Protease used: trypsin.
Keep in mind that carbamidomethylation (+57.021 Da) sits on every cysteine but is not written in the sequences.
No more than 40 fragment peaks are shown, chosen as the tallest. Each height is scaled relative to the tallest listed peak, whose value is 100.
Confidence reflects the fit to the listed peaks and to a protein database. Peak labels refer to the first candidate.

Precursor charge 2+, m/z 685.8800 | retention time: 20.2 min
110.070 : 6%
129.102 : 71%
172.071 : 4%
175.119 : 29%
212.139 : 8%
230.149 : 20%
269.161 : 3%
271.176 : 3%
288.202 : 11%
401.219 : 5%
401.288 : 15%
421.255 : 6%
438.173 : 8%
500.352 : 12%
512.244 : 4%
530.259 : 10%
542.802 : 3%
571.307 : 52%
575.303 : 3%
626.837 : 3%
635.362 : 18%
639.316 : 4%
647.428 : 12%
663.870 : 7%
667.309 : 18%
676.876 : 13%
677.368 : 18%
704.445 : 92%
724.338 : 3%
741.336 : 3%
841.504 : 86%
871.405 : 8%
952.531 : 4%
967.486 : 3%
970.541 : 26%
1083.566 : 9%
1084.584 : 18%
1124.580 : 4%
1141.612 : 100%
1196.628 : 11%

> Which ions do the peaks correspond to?
175.119 [y1 +R] | 288.202 [y2 +L] | 401.288 [y3 +I] | 500.352 [y4 +V] | 647.428 [y5 +F] | 704.445 [y6 +G] | 841.504 [y7 +H] | 421.255 [y7++] | 970.541 [y8 +E] | 1084.584 [y9 +N] | 542.802 [y9++] | 1141.612 [y10 +G] | 571.307 [y10++] | 635.362 [y11++ +K] | 230.149 [b2 +TK] | 401.219 [b4 +GN] | 530.259 [b5 +E] | 667.309 [b6 +H] | 724.338 [b7 +G] | 871.405 [b8 +F] | 1083.566 [b10 +VI] | 1196.628 [b11 +L] | 271.176 [y2-NH3] | 952.531 [y8-H2O] | 1124.580 [y10-NH3] | 626.837 [y11-NH3++] | 212.139 [b2-H2O] | 269.161 [b3-H2O] | 512.244 [b5-H2O] | 639.316 [a6] | 676.876 [precursor-H2O++] | 677.368 [precursor-NH3++] | 172.071 [int. GN] | 438.173 [int. GNEH] | 110.070 [immonium H]

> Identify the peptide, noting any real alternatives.
TKGNEHGFVILR (confidence 0.99)

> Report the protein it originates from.
Phospho-2-dehydro-3-deoxyheptonate aldolase (SMACR_03269, A0A8S9A1B4), residues 229 to 240.

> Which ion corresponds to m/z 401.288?
The signal at m/z 401.288 corresponds to y3, namely the last 3 residues (ILR), charge 1+.

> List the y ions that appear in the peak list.
y1, y2, y3, y4, y5, y6, y7, y8, y9, y10 and y11.

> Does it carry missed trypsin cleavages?
1, on the C-terminal side of K2.